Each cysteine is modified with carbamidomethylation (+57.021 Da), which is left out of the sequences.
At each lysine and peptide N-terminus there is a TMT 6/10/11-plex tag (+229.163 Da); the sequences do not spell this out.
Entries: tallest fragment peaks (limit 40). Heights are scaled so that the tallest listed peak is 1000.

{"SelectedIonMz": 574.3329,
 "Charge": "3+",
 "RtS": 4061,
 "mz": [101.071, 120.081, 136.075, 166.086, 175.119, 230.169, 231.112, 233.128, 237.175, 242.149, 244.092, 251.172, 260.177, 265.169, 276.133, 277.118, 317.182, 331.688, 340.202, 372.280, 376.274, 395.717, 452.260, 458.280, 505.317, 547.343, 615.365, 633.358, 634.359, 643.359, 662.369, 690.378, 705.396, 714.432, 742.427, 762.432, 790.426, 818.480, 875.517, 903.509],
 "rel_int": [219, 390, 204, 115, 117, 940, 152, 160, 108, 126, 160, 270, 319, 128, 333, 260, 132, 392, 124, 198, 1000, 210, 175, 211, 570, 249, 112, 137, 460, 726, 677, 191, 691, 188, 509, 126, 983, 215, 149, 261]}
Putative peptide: STRESLIAEEK (0.99)
Modifications: only the fixed ones
Molecular formula: C68[13C]8H131N17[15N]2O25
Mass error: -0.2 ppm
Explained intensity: 46%
Bonds covered: 6 of 10
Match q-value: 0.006
From protein: Phospholipid phosphatase-related protein type 1 (Plppr1, Q8BFZ2)
Location: 97-107
Order taken from the database: S1-S5
Identified fragments:
  376.274 y1
  790.426 b5
  230.169 tag ion
  705.396 y4
  505.317 y2
  634.359 y3
  903.509 b6
  818.480 y5
  395.717 b5++
  452.260 b6++
  875.517 a6
  762.432 a5

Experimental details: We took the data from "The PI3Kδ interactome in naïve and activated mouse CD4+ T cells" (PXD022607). The origin of the sample is Mus musculus. Experimental condition: material: CD4+ T cell blasts; extract: streptavidin affinity purification; mixed: p110δ-AviTag vs control pull-down, unstimulated vs TCR-stimulated. Digestion protease: trypsin. The spectra come from Q Exactive Plus, and fragmentation was by HCD.